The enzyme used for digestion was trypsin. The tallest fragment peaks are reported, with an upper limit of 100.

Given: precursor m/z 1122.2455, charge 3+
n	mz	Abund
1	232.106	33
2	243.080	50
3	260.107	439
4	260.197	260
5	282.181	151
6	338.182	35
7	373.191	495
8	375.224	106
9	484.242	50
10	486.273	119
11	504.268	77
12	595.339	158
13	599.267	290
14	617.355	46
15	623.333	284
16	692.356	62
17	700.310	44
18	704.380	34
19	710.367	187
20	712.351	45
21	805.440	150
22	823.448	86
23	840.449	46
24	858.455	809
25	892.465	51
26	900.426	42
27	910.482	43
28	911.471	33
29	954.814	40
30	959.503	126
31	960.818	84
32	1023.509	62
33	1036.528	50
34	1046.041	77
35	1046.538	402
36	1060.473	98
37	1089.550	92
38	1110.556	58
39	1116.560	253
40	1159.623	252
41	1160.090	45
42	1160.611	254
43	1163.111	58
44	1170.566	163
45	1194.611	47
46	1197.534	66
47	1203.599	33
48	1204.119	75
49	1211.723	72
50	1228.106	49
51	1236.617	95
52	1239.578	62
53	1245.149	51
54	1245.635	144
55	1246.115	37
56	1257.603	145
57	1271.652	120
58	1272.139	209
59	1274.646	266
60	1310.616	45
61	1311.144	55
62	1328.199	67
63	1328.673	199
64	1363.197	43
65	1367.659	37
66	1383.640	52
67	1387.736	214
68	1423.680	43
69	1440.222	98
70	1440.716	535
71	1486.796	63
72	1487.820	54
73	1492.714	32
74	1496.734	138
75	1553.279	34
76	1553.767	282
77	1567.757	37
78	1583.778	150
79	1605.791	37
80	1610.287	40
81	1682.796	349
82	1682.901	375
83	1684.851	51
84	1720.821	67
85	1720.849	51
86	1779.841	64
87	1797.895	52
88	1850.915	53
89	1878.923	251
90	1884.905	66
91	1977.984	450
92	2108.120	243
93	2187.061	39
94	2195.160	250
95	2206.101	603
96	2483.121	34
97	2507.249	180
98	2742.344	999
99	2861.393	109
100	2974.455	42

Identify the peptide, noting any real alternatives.
VC(cam)IIHSLSMESPGRDPVVIDLSTPGSLEDLK - confident

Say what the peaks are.
260.11 → b2
260.20 → y2
338.18 → int(IHS)
373.19 → b3
375.22 → y3
484.24 → int(PGSLE)
486.27 → b4
504.27 → y4
595.34 → a5
599.27 → int(PGSLED)
617.36 → y5
623.33 → b5
692.36 → b6-H2O
704.38 → y6
710.37 → b6
805.44 → b7-H2O
823.45 → b7
840.45 → y8-H2O
858.46 → y8
892.47 → b8-H2O
910.48 → b8
959.50 → y9
1023.51 → b9-H2O
1046.04 → b19++
1046.54 → y10
1116.56 → precursor-NH3+++
1159.62 → y11
1160.09 → b21++
1170.57 → b10
1194.61 → b22-H2O++
1203.60 → b22++
1228.11 → y23++
1239.58 → b11-H2O
1245.64 → b23-NH3++
1257.60 → b11
1271.65 → y24++
1274.65 → y12
1328.20 → y25++
1363.20 → y26-NH3++
1387.74 → y13
1440.22 → y27++
1486.80 → y14
1553.28 → b29++
1567.76 → b14
1682.80 → b15
1682.90 → y16
1779.84 → b16
1850.92 → a17
1878.92 → b17
1977.98 → b18
2108.12 → y20
2195.16 → y21
2206.10 → b20
2507.25 → b23

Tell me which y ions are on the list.
y2, y3, y4, y5, y6, y8, y9, y10, y11, y12, y13, y14, y16, y20, y21, y23, y24, y25 and y27.

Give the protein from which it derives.
Rho GDP-dissociation inhibitor (SMACR_04679, A0A8S8ZS16), residues 62 to 92.

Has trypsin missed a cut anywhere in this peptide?
The missed-cleavage count is 1, with no cut after R14.